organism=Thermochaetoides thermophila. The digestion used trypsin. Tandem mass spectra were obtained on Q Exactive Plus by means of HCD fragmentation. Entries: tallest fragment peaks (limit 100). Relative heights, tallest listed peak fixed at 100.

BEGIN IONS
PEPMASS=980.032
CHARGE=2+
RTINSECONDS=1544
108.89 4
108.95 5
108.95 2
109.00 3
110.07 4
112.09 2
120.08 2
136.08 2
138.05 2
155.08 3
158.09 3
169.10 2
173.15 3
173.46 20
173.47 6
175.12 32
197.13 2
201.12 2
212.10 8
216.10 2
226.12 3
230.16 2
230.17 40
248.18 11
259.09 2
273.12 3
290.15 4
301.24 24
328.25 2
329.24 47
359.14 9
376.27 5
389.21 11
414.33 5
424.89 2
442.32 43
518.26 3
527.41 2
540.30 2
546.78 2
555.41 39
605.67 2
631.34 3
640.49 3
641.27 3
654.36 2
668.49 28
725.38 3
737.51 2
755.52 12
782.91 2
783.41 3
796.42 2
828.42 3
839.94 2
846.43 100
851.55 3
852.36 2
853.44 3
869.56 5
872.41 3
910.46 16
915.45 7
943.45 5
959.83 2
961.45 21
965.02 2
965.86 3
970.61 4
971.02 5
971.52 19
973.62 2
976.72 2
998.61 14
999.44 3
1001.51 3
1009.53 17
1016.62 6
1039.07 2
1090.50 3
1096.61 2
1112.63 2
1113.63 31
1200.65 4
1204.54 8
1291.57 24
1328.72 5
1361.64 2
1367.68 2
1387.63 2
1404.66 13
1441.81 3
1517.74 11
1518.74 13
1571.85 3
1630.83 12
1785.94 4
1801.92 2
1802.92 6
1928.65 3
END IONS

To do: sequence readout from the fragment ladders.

The precursor at m/z 980.032 with charge 2+ has a neutral mass of 1958.049 Da.

Here is the y series, read from the C-terminus and starting from water plus a proton (19.018):
y1 175.12: +156.10 = R
y2 290.15: +115.03 = D
y3 389.21: +99.06 = V
y4 518.26: +129.05 = E
y5 631.34: +113.08 = L/I
y7 846.43: +215.09 = a gap that could be N + T, or Q + S
y8 961.45: +115.02 = a mass that would fit D
y9 1090.50: +129.05 = E
y10 1204.54: +114.04 = N
y11 1291.57: +87.03 = S
y12 1404.66: +113.09 = L/I
y13 1517.74: +113.08 = L/I
y14 1630.83: +113.09 = L/I
From: last y ion; to: whole peptide (MH+); difference: 328.23 = V with the terminal +229.16

The b ladder begins at 1.007 (a proton) and is read from the N-terminus:
b1 329.24: +328.23 = V with the terminal +229.16
b2 442.32: +113.08 = L/I
b3 555.41: +113.09 = L/I
b4 668.49: +113.08 = L/I
b5 755.52: +87.03 = S
b6 869.56: +114.04 = N
b7 998.61: +129.05 = E
b8 1113.63: +115.02 = a mass that would fit D
b9 1200.65: +87.02 = S
b10 1328.72: +128.07 = Q
b11 1441.81: +113.09 = L/I

What the steps support is (tmt)-VLLLSNE<gap 115.02>SQLEVDR; they leave the rest open. L = Leu or Ile.

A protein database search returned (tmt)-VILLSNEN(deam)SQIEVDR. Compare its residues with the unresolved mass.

Gap 115.02 -> N(deam) (115.027)
Calculated mass 1958.052 Da; observed 1958.049 Da.

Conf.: 99%
Assigned peaks:
* 846.43 = y7
* 329.24 = b1
* 442.32 = b2
* 230.17 = tag ion
* 555.41 = b3
* 175.12 = y1
* 1113.63 = b8
* 668.49 = b4
* 301.24 = a1
* 1291.57 = y11
* 961.45 = y8
* 971.52 = prec-NH3^2
* 998.61 = b7
* 1404.66 = y12
* 1518.74 = y13 isotope
* 1630.83 = y14
* 755.52 = b5
* 1517.74 = y13
* 389.21 = y3
* 1204.54 = y10
* 971.02 = prec-H2O^2
* 943.45 = y8-H2O
* 1328.72 = b10
* 414.33 = a2
* 869.56 = b6
* 290.15 = y2
* 1200.65 = b9
* 970.61 = a7
* 518.26 = y4
* 631.34 = y5
* 640.49 = a4
* 273.12 = y2-NH3
* 1441.81 = b11
* 1090.50 = y9
* 828.42 = y7-H2O
* 851.55 = b6-H2O
* 158.09 = y1-NH3
* 527.41 = a3
* 1387.63 = y12-NH3
* 201.12 = int. LS
* 737.51 = b5-H2O
* 216.10 = int. SQ
* 1096.61 = b8-NH3
* 112.09 = Imm-R-NH3